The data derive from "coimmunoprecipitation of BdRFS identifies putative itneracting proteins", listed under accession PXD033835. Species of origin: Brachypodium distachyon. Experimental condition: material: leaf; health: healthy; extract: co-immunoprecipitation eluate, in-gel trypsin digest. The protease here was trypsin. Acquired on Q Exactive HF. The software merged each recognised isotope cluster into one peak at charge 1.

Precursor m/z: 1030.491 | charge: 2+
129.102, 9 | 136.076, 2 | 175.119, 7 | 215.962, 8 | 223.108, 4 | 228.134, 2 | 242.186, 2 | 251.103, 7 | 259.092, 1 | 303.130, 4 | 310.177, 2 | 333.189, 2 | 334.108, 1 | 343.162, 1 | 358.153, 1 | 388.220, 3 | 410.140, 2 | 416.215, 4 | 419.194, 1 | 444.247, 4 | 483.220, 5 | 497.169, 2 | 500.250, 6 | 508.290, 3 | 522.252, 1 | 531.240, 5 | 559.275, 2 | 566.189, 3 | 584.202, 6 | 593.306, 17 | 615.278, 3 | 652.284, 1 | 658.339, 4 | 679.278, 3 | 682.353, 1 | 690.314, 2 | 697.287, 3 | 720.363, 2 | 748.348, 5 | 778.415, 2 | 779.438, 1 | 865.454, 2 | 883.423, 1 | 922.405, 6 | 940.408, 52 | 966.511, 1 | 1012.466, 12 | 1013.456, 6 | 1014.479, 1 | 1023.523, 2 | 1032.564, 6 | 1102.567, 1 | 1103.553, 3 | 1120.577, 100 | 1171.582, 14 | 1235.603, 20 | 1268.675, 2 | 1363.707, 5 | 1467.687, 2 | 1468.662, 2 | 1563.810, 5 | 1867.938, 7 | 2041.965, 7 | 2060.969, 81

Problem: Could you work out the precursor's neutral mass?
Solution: First m/z − 1.00728, then × 2: 2058.967 Da.

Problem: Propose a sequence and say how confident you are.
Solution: SYMDSLKDPGTSGKPYSAR (0.99)

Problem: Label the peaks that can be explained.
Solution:
y1 175.119
y3 333.189
y5 593.306
y7 778.415
y8 865.454
y9 966.511
y10 1023.523
y11 1120.577
y12 1235.603
y13 1363.707
y13^2+ 682.353
y15 1563.810
b2 251.103
b4 497.169
b5 584.202
b6 697.287
b8 940.408
b14 1467.687
y11-H2O 1102.567
y11-NH3 1103.553
b5-H2O 566.189
b6-H2O 679.278
b8-H2O 922.405
a2 223.108
internal LK 242.186
internal GTSG 303.130
internal MDS 334.108
internal PGTS 343.162
internal YMD 410.140
internal PYSA 419.194
internal DSLK 444.247
imm Y 136.076

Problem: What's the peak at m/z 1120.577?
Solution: Ion: y11. m/z: 1120.577. Corresponds to the last 11 residues (PGTSGKPYSAR), charge 1+.

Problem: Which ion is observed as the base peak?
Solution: The peak at m/z 1120.577 is the ion y11, which here means the last 11 residues (PGTSGKPYSAR), charge 1+.

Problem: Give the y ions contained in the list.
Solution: y1, y3, y5, y7, y8, y9, y10, y11, y12, y13 and y15.